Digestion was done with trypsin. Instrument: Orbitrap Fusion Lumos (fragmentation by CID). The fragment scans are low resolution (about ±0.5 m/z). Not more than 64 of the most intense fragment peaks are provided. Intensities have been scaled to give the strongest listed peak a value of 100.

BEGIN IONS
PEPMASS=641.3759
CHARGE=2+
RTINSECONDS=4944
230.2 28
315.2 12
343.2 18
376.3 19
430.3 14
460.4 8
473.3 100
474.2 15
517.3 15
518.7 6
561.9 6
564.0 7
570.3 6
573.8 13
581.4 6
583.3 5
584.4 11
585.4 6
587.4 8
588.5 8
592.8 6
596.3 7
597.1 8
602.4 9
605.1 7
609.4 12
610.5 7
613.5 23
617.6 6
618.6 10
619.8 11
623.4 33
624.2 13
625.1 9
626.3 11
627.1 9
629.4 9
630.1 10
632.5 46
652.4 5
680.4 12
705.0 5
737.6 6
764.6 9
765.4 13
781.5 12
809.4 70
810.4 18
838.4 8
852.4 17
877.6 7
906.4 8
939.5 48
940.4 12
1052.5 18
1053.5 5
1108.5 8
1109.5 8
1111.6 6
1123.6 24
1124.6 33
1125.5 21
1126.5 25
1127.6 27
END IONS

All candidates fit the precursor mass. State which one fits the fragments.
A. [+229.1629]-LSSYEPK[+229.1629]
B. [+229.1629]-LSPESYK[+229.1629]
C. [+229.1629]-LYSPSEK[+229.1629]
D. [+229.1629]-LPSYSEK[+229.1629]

Option A.

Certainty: secure
Explained peaks:
m/z 315.2: a1
m/z 343.2: b1
m/z 376.3: y1
m/z 430.3: b2
m/z 473.3: y2
m/z 474.2: y2 isotope
m/z 517.3: b3
m/z 584.4: y3-H2O
m/z 602.4: y3
m/z 632.5: precursor-H2O++
m/z 652.4: a4
m/z 680.4: b4
m/z 765.4: y4
m/z 809.4: b5
m/z 810.4: b5 isotope
m/z 852.4: y5
m/z 906.4: b6
m/z 939.5: y6
m/z 940.4: y6 isotope